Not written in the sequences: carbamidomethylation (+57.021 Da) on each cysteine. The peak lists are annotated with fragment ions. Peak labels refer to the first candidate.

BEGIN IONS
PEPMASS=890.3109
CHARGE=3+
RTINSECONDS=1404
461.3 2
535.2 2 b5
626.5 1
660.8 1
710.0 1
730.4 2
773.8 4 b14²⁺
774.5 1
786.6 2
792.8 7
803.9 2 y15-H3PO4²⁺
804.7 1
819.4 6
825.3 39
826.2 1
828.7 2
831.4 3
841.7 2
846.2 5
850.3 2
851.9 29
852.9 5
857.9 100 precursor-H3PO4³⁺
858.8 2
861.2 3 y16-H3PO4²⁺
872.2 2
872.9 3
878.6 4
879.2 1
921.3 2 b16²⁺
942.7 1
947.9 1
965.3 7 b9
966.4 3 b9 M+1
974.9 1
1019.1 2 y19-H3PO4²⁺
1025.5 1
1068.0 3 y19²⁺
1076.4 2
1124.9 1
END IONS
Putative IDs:
#1 GKHPDGEEDGNS[+79.9663]DQS[+79.9663]QAS[+79.9663]EATGGR, probability 0.70
#2 GKHPDGEEDGNS[+79.9663]DQS[+79.9663]QASEAT[+79.9663]GGR, probability 0.15
Too few site-determining ions to place the modification firmly.

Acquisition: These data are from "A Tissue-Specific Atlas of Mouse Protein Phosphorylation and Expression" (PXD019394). Organism of origin: Mus musculus. The sample: run type: fraction series; material: testis; extract: phosphopeptides, SCX-IMAC enrichment; fraction: 11. Digest: trypsin. Mass spectrometer LTQ Orbitrap, fragmentation CID. Fragment masses are of low resolution, good to about 0.5 m/z.